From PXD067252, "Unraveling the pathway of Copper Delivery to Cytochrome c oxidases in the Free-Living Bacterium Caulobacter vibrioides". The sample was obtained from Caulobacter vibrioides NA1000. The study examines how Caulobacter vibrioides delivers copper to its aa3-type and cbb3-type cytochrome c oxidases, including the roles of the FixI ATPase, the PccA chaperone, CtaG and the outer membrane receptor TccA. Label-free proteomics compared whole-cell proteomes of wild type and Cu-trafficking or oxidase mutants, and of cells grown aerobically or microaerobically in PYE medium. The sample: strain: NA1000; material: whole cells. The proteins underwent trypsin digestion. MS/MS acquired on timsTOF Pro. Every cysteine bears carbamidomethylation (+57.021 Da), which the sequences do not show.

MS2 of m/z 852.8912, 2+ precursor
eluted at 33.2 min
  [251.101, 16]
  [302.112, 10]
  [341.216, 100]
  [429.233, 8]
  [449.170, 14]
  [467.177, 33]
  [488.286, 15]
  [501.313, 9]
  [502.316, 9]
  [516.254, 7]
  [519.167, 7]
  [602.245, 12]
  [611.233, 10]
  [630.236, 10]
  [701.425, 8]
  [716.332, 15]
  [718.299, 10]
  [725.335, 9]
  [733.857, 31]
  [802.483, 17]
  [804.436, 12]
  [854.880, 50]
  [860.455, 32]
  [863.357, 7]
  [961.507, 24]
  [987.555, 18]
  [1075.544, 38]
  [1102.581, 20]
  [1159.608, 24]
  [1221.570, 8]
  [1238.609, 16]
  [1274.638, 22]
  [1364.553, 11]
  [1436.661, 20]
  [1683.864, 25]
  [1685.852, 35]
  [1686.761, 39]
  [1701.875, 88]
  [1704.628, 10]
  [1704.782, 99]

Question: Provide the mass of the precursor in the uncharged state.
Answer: 1703.768 Da; that is (m/z − 1.00728) times 2.

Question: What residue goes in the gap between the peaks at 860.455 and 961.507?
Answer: The step is 101.052; threonine (T) has residue mass 101.048 and matches it.

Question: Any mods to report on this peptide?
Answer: No reportable modification.

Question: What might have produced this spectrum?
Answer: YSSEYNTGSDLFPPK
Probability correct: 0.99

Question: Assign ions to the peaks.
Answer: 251.101 (b(2)), 341.216 (y(3)), 449.170 (b(4)-H2O), 467.177 (b(4)), 488.286 (y(4)), 602.245 (a(5)), 630.236 (b(5)), 860.455 (y(8)), 961.507 (y(9)), 1075.544 (y(10)), 1221.570 (y(11)-NH3), 1238.609 (y(11)), 1364.553 (b(12)), 1436.661 (y(13)-H2O), 1704.782 (parent)

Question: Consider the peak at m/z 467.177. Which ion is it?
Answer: m/z 467.177 = b(4); the first 4 residues (YSSE), charge 1+.

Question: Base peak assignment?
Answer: m/z 341.216 represents y(3), namely the last 3 residues (PPK), charge 1+.

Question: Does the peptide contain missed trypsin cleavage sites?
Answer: Zero.